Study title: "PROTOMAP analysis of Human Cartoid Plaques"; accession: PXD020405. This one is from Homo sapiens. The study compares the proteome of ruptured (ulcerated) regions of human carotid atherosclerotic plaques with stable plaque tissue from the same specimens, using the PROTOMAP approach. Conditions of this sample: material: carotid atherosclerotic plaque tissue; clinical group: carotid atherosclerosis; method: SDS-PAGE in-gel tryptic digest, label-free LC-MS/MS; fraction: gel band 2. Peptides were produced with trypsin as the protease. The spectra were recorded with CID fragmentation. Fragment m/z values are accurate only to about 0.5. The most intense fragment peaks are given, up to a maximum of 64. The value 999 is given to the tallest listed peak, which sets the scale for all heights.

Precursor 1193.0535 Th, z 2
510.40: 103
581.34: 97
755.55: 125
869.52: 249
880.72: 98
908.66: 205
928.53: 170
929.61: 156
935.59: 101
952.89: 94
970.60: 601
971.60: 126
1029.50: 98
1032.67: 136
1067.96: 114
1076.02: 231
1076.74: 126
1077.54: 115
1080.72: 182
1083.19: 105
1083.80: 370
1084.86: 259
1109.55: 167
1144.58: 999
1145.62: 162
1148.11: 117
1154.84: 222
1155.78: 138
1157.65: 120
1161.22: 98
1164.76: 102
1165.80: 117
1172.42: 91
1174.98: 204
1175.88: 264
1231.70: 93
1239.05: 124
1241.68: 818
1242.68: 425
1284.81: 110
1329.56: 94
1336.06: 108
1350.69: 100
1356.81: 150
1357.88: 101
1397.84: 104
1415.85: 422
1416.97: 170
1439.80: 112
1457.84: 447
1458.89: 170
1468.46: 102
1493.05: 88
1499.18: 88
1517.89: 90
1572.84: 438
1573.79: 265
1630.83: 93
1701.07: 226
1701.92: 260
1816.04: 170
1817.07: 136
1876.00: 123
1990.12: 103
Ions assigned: 510.40 (y4), 581.34 (y5), 755.55 (y6), 869.52 (y7), 908.66 (y16^2), 928.53 (b8), 970.60 (y8), 971.60 (y8+i), 1029.50 (b9), 1032.67 (y18^2), 1083.80 (y9), 1084.86 (y9+i), 1144.58 (b10), 1145.62 (b10+i), 1154.84 (y10), 1155.78 (y10+i), 1231.70 (b11), 1241.68 (y11), 1242.68 (y11+i), 1284.81 (b12-H2O), 1356.81 (y12), 1357.88 (y12+i), 1397.84 (b13-H2O), 1415.85 (b13), 1416.97 (b13+i), 1439.80 (y13-H2O), 1457.84 (y13), 1458.89 (y13+i), 1572.84 (y14), 1573.79 (y14+i), 1630.83 (b15), 1701.07 (y15), 1701.92 (y15+i), 1816.04 (y16), 1817.07 (y16+i), 1876.00 (b17)
ID: SFSTFDKDTDSAITNC(pam)ALSYK - 0.90
Modifications: propionamide on C16 | Molecular formula: C103H157N25O38S | Error: +3.5 ppm | Intensity explained: 72% | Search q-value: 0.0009 | Source protein: Tenascin (TNC, P24821)